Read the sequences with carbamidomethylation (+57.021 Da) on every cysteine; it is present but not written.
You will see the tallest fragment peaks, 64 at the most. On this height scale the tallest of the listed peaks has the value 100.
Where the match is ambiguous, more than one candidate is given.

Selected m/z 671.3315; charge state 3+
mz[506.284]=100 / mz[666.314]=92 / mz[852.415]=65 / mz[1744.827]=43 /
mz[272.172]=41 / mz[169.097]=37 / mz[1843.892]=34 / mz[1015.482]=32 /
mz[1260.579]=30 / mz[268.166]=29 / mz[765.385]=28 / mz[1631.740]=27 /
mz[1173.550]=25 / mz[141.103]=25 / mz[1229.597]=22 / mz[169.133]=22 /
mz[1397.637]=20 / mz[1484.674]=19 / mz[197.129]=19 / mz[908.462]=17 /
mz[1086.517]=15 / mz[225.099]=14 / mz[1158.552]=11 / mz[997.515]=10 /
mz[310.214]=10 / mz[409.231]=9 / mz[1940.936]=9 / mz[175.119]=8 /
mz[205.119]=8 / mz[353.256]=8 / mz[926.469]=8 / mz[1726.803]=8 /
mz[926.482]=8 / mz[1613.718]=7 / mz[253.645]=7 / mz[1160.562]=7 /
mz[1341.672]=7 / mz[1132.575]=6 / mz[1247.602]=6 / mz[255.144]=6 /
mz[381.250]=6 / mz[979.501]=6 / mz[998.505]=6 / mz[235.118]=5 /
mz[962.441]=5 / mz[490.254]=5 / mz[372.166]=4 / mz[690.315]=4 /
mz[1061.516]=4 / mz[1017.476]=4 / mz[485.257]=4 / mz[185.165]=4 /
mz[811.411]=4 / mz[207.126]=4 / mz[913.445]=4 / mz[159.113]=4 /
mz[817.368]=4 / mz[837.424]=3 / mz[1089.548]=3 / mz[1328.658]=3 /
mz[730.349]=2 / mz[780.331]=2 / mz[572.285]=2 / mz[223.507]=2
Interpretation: APVIFSHSSAYSVCPHPR
Estimated confidence: 99%
Chemical formula: C90H134N26O25S
Precursor mass error: -0.4 ppm
Share of listed intensity explained: 91%
Cleavages seen: 17 of 17
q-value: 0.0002
Peak labels:
mz[506.284]=100 [y4] / mz[666.314]=92 [y5] / mz[852.415]=65 [y7] / mz[1744.827]=43 [y15] /
mz[272.172]=41 [y2] / mz[169.097]=37 [b2] / mz[1843.892]=34 [y16] / mz[1015.482]=32 [y8] /
mz[1260.579]=30 [y11] / mz[268.166]=29 [b3] / mz[765.385]=28 [y6] / mz[1631.740]=27 [y14] /
mz[1173.550]=25 [y10] / mz[141.103]=25 [a2] / mz[1229.597]=22 [b12-H2O] / mz[169.133]=22 [int. PV-CO] /
mz[1397.637]=20 [y12] / mz[1484.674]=19 [y13] / mz[197.129]=19 [int. PV] / mz[908.462]=17 [b9-H2O] /
mz[1086.517]=15 [y9] / mz[225.099]=14 [int. SH] / mz[1158.552]=11 [none] / mz[997.515]=10 [b10] /
mz[310.214]=10 [int. PVI] / mz[409.231]=9 [y3] / mz[1940.936]=9 [y17] / mz[175.119]=8 [y1] /
mz[205.119]=8 [y3^2] / mz[353.256]=8 [a4] / mz[926.469]=8 [b9] / mz[1726.803]=8 [y15-H2O] /
mz[926.482]=8 [none] / mz[1613.718]=7 [y14-H2O] / mz[253.645]=7 [y4^2] / mz[1160.562]=7 [none] /
mz[1341.672]=7 [none] / mz[1132.575]=6 [none] / mz[1247.602]=6 [b12] / mz[255.144]=6 [y2-NH3] /
mz[381.250]=6 [b4] / mz[979.501]=6 [b10-H2O] / mz[998.505]=6 [none] / mz[235.118]=5 [int. PH] /
mz[962.441]=5 [none] / mz[490.254]=5 [b10-H2O^2] / mz[372.166]=4 [int. FSH] / mz[690.315]=4 [y12-H2O^2] /
mz[1061.516]=4 [none] / mz[1017.476]=4 [none] / mz[485.257]=4 [none] / mz[185.165]=4 [none] /
mz[811.411]=4 [none] / mz[207.126]=4 [int. PH-CO] / mz[913.445]=4 [y16-H2O^2] / mz[159.113]=4 [none] /
mz[817.368]=4 [none] / mz[837.424]=3 [none] / mz[1089.548]=3 [none] / mz[1328.658]=3 [b13-H2O] /
mz[730.349]=2 [none] / mz[780.331]=2 [none] / mz[572.285]=2 [none] / mz[223.507]=2 [none]

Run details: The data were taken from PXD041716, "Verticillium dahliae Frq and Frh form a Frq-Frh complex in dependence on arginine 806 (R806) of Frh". organism=Verticillium dahliae JR2. Experimental condition: strain: JR2; material: mycelium; medium: simulated xylem medium; time: 2 days; extract: GFP pull-down eluate. Protease used: trypsin. The mass spectrometer used for acquisition was Q Exactive HF. Charge deconvolution was applied to those fragments whose charge was readable.